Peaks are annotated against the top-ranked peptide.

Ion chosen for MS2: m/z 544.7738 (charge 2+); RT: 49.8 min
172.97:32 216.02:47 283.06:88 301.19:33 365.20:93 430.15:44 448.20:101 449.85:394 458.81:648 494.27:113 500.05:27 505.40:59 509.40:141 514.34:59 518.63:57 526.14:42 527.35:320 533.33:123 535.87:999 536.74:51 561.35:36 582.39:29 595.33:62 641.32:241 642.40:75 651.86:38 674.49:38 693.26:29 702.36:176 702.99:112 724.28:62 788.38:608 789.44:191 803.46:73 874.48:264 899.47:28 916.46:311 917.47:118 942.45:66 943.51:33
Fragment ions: b(2) 172.97 | b(3)-H2O 283.06 | b(3) 301.19 | y(3) 365.20 | b(4)-H2O 430.15 | b(4) 448.20 | y(7)-H2O++ 449.85 | y(7)++ 458.81 | y(4) 494.27 | y(8)++ 509.40 | precursor-H2O++ 535.87 | b(5) 595.33 | y(5) 641.32 | y(5) iso1 642.40 | b(6) 724.28 | y(6) 788.38 | y(6) iso1 789.44 | y(7)-NH3 899.47 | y(7) 916.46 | y(7) iso1 917.47 | b(8) 942.45 | b(8) iso1 943.51
Best hit: ATQFFEFAK
Probability correct: 0.99
Matched intensity: 74%
Cleavages seen: 7 of 8
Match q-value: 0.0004
Neutral mass: 1087.533 Da
Residues the ladder does not order: F7-A8

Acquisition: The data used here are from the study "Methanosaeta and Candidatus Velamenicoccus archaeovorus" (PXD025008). Sample details: run type: fraction series; organism: Methanosaeta and Candidatus Velamenicoccus archaeovorus (enrichment culture); material: cells; medium: methanogenic medium with limonene as carbon source; fraction: gel slice 01. Peptides were generated by digestion with trypsin. Spectra were recorded on LTQ Orbitrap Velos using CID fragmentation. MS2 resolution: low (0.5 m/z tolerance).